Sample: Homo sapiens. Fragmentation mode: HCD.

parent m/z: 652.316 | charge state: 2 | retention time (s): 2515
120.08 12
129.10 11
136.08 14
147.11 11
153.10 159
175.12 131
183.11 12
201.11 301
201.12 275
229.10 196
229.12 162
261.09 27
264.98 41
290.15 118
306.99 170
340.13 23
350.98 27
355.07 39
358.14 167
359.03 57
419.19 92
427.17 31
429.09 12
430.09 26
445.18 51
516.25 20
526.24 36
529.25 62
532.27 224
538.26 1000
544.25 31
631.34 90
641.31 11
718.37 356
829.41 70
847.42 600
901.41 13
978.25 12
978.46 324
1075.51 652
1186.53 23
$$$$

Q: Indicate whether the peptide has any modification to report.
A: Modifications to report: none.

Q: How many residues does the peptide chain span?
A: Length: 11 residues.

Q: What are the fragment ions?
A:
mz,ion
175.12,y1
290.15,y2
419.19,y3
532.27,y4
631.34,y5
718.37,y6
847.42,y7
978.46,y8
1075.51,y9
538.26,y9(2+)
229.12,b2
829.41,y7-18
529.25,y9-18(2+)
201.12,a2
201.11,int(PM-28)
229.10,int(PM)
261.09,int(ME)
340.13,int(EPM-18)
358.14,int(EPM)
445.18,int(PMES)
544.25,int(PMESV)

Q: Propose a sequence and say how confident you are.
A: VEPMESVLEDR
Match confidence: 0.99
Alternatives: n/a

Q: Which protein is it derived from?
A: Glutamyl-tRNA(Gln) amidotransferase subunit C, mitochondrial (GATC, O43716), residues 75 to 85.

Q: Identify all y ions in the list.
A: y1, y2, y3, y4, y5, y6, y7, y8 and y9.